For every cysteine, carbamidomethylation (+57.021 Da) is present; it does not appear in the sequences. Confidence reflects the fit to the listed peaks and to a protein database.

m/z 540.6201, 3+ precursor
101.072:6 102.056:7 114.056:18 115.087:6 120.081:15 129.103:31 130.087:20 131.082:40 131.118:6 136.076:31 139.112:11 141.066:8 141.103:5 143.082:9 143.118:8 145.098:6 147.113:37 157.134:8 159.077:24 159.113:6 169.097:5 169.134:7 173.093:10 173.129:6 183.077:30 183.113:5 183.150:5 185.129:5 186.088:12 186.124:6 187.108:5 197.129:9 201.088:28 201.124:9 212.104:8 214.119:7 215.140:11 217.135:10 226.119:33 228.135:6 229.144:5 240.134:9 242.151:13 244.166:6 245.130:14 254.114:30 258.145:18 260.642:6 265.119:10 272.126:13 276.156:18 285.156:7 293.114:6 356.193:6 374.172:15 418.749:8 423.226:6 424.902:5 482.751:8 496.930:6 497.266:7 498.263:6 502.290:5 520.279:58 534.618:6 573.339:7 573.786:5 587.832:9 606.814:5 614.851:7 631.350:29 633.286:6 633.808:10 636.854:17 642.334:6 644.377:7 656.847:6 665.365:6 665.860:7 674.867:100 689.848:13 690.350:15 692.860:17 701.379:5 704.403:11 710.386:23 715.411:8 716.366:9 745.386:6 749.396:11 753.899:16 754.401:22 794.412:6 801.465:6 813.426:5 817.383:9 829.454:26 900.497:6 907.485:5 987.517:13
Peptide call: [Acetyl]-ASASSSRAGVALPFEK, 0.99
Modified residues: acetylation on the N-terminus | Molecular formula: C70H114N20O24 | Error: +4.3 ppm | Backbone bonds with an ion: 11 of 15 | From protein: NEDD4-like E3 ubiquitin-protein ligase WWP2 (WWP2, O00308) | Organism: Homo sapiens | Precursor neutral mass: 1618.838 Da | Residues the ladder does not order: S6-G9, A11-L12
Annotated peaks:
- 102.056: imm E
- 114.056: b1
- 120.081: imm F
- 129.103: y1-18
- 130.087: y1-17
- 131.082: internal SA-28
- 141.066: internal SA-18
- 147.113: y1
- 157.134: internal AL-28
- 159.077: internal SA
- 173.093: a2
- 183.077: b2-18
- 185.129: internal AL
- 201.088: b2
- 217.135: internal PF-28
- 228.135: internal AGV
- 245.130: internal PF
- 254.114: b3-18
- 258.145: y2-18
- 260.642: y4(2+)
- 272.126: b3
- 276.156: y2
- 374.172: internal PFE
- 423.226: y3
- 520.279: y4
- 534.618: parent-18(3+)
- 587.832: y11(2+)
- 631.350: y12(2+)
- 665.860: y13-18(2+)
- 674.867: y13(2+)
- 701.379: y14-18(2+)
- 704.403: y6
- 710.386: y14(2+)
- 745.386: y15-17(2+)
- 753.899: y15(2+)
- 754.401: y15(2+) 13C
- 817.383: b9

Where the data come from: The sample was prepared from Homo sapiens. The sample: material: colorectal tissue, microdissected cells (FFPE); clinical group: cancer. The digest was prepared with trypsin. Fragmentation = HCD.